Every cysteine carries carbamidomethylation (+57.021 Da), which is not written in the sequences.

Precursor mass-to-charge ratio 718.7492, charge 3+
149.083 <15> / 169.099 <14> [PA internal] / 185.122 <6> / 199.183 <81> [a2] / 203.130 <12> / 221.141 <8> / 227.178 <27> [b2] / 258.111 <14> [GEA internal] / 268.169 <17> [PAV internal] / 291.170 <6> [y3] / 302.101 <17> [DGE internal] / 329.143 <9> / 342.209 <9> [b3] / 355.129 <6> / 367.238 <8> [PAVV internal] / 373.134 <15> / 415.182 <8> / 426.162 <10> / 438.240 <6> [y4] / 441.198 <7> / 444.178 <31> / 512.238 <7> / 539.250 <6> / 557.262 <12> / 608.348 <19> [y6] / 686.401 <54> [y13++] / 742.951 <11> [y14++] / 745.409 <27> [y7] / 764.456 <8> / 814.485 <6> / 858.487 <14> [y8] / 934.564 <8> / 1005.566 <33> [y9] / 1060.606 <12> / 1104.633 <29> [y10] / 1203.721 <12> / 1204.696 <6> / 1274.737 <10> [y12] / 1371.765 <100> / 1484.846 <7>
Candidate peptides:
* LLDGEAALPAVVFLHGLFGSK: 99%
Modified residues: none; Calculated monoisotopic mass: 2153.1885 Da; Mass error: +17.3 ppm; Cleavages seen: 12 of 20; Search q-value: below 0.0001; Source protein: sn-1-specific diacylglycerol lipase ABHD11 (ABHD11, Q8NFV4); Location: 50-70; Order not shown by the fragments: G4-A7, A10-V11, G16-L17, G19-K21

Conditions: The analysed material came from Homo sapiens. Recorded for this sample: strain: HK-2; material: cells; treatment: sodium oxalate. The protease used was trypsin. Spectra were recorded on Q Exactive using HCD fragmentation.